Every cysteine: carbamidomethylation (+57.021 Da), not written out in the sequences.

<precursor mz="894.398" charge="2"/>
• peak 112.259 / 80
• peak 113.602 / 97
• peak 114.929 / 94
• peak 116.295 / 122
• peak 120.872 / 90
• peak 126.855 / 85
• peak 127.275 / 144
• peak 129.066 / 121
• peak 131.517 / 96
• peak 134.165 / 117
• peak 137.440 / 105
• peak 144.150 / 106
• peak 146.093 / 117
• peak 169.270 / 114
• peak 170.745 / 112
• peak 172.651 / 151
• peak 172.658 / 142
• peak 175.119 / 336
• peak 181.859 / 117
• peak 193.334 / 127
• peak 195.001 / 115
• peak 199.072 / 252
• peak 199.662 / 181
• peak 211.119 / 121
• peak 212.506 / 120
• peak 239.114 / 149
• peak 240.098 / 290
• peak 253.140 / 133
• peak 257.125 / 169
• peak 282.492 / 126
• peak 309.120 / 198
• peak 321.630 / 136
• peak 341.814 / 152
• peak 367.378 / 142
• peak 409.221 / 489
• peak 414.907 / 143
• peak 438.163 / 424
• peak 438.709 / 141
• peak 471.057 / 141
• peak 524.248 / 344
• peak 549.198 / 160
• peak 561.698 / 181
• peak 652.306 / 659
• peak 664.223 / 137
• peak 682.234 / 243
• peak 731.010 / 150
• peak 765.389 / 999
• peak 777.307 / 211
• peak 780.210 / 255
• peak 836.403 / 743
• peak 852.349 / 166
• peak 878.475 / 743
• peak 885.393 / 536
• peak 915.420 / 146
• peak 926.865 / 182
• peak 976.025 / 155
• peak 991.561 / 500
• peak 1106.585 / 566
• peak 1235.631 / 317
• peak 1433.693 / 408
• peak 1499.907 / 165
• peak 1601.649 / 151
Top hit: QQS(ph)EEDLLLQDFSR (confidence 99%)
Chemical formula: C72H115N20O31P
Monoisotopic mass: 1786.7775 Da
Intensity explained: 48%
Bonds covered: 10 of 13
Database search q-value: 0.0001
Organism: Mus musculus
Measured neutral mass: 1786.781 Da
Marked peaks:
mz,ion
175.12,y1
239.11,b2-18
240.10,b2-17
257.13,b2
409.22,y3
524.25,y4
652.31,y5
765.39,y6
780.21,b6-17
878.48,y7
885.39,parent-18^2
991.56,y8
1106.59,y9
1235.63,y10
1433.69,y12-98

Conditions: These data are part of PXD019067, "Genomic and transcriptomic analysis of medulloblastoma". Species: Mus musculus. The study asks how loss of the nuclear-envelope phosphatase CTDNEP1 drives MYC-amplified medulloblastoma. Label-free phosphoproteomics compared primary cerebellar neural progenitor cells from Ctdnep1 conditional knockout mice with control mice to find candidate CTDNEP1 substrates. Experimental condition: material: cerebellar neural progenitor cells (primary culture); extract: phosphopeptides. The digest was prepared with trypsin. The peptides were measured on LTQ Orbitrap Elite.